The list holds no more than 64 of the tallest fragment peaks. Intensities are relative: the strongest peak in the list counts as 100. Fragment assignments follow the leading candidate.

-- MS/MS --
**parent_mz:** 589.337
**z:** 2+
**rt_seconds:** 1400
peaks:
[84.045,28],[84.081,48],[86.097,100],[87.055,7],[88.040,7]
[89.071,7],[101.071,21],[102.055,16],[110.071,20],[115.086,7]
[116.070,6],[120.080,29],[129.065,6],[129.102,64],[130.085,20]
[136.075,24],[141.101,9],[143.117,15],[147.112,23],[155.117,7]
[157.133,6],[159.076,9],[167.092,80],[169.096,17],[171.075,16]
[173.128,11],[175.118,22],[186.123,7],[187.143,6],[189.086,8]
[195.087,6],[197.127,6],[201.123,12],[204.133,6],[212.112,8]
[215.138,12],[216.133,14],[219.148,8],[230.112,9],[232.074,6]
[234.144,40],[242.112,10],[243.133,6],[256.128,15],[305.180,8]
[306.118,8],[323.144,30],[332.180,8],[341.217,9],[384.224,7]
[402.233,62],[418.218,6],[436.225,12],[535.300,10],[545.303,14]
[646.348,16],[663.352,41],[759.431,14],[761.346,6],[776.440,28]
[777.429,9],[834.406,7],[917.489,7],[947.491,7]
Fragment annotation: 147.112 y1 +K, 234.144 y2 +S, 305.180 y3 +A, 402.233 y4 +P, 323.144 b2 +H[+57.0215]Q, 436.225 b3 +I, 535.300 b4 +V, 663.352 b5 +Q, 332.180 b5(2+), 776.440 b6 +I, 129.102 y1-H2O, 130.085 y1-NH3, 216.133 y2-H2O, 384.224 y4-H2O, 306.118 b2-NH3, 418.218 b3-H2O, 167.092 a1, 141.101 int PA-CO, 159.076 int AS, 169.096 int PA, 256.128 int PAS, 341.217 int QIV, 84.045 imm. Q-NH3, 84.081 imm. K-NH3, 86.097 imm. L/I, 101.071 imm. Q, 110.071 imm. H
Candidates, best first:
  H[+57.0215]QIVQIPASK [0.45]
  [+57.0215]-HQIVQIPASK [0.45]
Positional isomers that this scan does not fully resolve.
Taxon: Phaeodactylum tricornutum
Neutral mass: 1176.659 Da

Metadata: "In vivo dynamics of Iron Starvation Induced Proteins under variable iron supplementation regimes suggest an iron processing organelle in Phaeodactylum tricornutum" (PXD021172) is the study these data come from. The analysed material came from Phaeodactylum tricornutum. Conditions of this sample: material: cells. Cleaved with trypsin. Measured on Q Exactive Plus.